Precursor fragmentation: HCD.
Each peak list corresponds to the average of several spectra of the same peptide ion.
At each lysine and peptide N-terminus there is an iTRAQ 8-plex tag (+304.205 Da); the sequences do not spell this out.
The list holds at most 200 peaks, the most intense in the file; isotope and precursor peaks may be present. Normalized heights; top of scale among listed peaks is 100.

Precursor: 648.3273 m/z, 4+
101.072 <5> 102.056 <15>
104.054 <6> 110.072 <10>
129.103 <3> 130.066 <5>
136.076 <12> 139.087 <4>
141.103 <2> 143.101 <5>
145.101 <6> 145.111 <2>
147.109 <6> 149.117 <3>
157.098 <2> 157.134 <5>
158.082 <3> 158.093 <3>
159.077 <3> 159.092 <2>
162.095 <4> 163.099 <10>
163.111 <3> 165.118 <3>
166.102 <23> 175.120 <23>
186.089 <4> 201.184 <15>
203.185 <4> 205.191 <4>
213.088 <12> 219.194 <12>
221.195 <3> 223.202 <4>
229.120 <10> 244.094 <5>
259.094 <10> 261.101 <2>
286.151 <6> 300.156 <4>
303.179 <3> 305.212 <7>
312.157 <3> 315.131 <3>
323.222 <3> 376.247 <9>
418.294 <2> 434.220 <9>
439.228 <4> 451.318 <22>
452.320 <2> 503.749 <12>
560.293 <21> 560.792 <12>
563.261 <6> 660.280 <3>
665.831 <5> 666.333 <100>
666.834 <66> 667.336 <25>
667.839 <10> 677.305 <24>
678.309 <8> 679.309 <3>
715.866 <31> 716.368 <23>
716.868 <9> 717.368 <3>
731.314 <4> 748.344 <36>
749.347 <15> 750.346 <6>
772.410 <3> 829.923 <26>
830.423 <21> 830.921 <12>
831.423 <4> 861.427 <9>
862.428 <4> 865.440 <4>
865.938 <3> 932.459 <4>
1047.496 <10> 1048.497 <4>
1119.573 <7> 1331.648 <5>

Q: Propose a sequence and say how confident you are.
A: WDRDELPDVIDALANEMQR
Confidence: secure, 99%

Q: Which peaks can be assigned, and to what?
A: y1 175.120 | y2 303.179 | y3 434.220 | y4 563.261 | y5 677.305 | y6 748.344 | y7 861.427 | y8 932.459 | y9 1047.496 | b4²⁺ 439.228 | b5²⁺ 503.749 | b6 1119.573 | b6²⁺ 560.293 | b8 1331.648 | b8²⁺ 666.333 | b9²⁺ 715.866 | b10²⁺ 772.410 | b11²⁺ 829.923 | b12²⁺ 865.440 | y1-NH3 158.093 | y2-NH3 286.151 | y5-NH3 660.280 | y6-NH3 731.314 | int(AN) 186.089 | int(PD) 213.088 | int(ID) 229.120 | int(NE) 244.094 | int(IDA) 300.156 | int(PDV) 312.157 | int(ANE) 315.131 | Q immonium 101.072 | E immonium 102.056 | M immonium 104.054 | W immonium 159.092 | cleaved tag 305.212 | b6²⁺ M+1 560.792 | b8²⁺ M+1 666.834 | b8²⁺ M+2 667.336 | b8²⁺ M+3 667.839 | y5 M+1 678.309 | y5 M+2 679.309 | b9²⁺ M+1 716.368 | b9²⁺ M+2 716.868 | b9²⁺ M+3 717.368 | y6 M+1 749.347 | y6 M+2 750.346 | b11²⁺ M+1 830.423 | b11²⁺ M+2 830.921 | b11²⁺ M+3 831.423 | y7 M+1 862.428 | b12²⁺ M+1 865.938 | y9 M+1 1048.497